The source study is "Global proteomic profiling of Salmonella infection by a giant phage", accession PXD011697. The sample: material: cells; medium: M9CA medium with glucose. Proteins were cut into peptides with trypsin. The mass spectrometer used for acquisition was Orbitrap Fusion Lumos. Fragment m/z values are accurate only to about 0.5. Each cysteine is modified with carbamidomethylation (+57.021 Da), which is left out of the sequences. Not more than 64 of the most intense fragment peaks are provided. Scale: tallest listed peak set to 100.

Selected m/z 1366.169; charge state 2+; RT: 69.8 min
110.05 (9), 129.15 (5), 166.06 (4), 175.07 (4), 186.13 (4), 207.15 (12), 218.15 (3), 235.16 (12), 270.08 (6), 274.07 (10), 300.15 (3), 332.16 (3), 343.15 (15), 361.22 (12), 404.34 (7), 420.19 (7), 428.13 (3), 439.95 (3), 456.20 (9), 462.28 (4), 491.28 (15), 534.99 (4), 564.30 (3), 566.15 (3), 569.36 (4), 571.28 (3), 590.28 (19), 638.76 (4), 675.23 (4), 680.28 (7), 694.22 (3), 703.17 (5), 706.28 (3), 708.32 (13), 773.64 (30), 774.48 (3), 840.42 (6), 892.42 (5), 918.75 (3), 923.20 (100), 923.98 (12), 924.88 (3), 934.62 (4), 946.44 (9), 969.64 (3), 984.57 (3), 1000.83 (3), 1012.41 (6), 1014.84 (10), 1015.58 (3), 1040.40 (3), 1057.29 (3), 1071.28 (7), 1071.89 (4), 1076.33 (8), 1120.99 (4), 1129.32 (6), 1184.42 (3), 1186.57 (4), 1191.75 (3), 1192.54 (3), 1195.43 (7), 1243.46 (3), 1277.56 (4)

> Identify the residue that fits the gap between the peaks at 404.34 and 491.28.
That is a gap of 86.94, so it matches serine (S) (residue mass 87.03).

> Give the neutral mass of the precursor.
From (m/z − 1.00728) × 2 we get 2730.323 Da.

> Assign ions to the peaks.
mz,ion
110.05,H immonium
129.15,y_1-18
218.15,y_2
274.07,b_2
343.15,b_3-18
361.22,b_3
404.34,y_3
456.20,b_4-18
491.28,y_4
571.28,b_5
590.28,y_5
680.28,a_6
708.32,b_6
840.42,y_7
892.42,b_8
946.44,b_16^2
969.64,y_8
1014.84,b_17^2
1040.40,y_9
1192.54,b_10

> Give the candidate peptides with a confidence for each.
ICSIPHPSYHEEQLAEHIVSWAK - firm, 99%

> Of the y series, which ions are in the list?
y2, y3, y4, y5, y7, y8 and y9.

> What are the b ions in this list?
b2, b3, b5, b6, b8, b10, b16 and b17.

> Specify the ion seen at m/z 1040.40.
The ion y_9 gives the peak at m/z 1040.40; it corresponds to the last 9 residues (AEHIVSWAK), charge 1+.

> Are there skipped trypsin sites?
None present.